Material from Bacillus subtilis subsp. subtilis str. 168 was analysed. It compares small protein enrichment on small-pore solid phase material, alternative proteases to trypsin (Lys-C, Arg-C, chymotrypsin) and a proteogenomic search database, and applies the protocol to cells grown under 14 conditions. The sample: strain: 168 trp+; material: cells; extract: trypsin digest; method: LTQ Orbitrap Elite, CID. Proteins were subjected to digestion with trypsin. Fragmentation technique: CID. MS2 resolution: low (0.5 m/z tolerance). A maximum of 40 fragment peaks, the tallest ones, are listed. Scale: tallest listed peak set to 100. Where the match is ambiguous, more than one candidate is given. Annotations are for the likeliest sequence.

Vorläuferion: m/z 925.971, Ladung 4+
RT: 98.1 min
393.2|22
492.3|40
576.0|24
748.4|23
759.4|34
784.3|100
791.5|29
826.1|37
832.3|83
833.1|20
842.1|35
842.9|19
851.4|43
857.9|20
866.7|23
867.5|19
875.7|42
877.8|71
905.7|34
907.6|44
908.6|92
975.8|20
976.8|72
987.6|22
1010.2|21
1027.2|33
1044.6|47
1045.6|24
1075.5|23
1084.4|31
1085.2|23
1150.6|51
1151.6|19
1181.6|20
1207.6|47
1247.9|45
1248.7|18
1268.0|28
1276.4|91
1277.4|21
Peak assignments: b9(2+) 576.0, b6 759.4, y15(2+) 791.5, y24(3+) 832.3, y16(2+) 842.1, y25(3+) 851.4, b15(2+) 875.7, y17(2+) 877.8, y26(3+) 905.7, y19(2+) 976.8, b8 987.6, b18(2+) 1010.2, y20(2+) 1027.2, y10 1044.6, y10 iso1 1045.6, y21-NH3(2+) or y21-H2O(2+) 1075.5, y21(2+) 1084.4, b9 1150.6, b9 iso1 1151.6, y11 1181.6, b10 1207.6, y24(2+) 1247.9, y25(2+) 1276.4
Matches:
1. [Carbamidomethyl]-KPYTLVNNYGPTENTVVATSAEIHPEEGSLSIGR - 30%